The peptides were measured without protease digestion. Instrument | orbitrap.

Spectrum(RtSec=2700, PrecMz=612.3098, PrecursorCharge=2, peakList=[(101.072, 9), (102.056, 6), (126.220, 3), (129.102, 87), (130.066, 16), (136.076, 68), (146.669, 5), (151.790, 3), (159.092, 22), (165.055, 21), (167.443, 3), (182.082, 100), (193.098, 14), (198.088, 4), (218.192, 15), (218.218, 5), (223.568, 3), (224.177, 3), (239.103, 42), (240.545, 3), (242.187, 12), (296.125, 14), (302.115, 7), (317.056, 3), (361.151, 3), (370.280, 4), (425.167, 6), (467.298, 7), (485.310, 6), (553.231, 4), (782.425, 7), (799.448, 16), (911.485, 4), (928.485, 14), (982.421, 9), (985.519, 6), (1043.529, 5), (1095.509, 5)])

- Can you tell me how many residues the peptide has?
  It has 10 residues.

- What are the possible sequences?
  KLKDWQEGGY [98%]

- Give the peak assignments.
  182.08	y1
136.08	Imm-Y
239.10	y2
159.09	Imm-W
799.45	b6
928.49	b7
296.13	y3
242.19	b2
982.42	y8
101.07	Imm-Q
467.30	b4-H2O
302.12	int(DW)
782.43	b6-NH3
425.17	y4
985.52	b8
485.31	b4
102.06	Imm-E
1095.51	y9
370.28	b3
553.23	y5
224.18	b2-H2O

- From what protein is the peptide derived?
  Long-chain-fatty-acid--CoA ligase 4 (ACSL4, O60488), residues 498 to 507.

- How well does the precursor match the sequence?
  From the calculated m/z, 612.3064, an error of +5.6 ppm follows.

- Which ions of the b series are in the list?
  b2, b3, b4, b6, b7 and b8.

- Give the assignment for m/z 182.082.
  m/z 182.082 is identified as y1, representing the last residue (Y), charge 1+.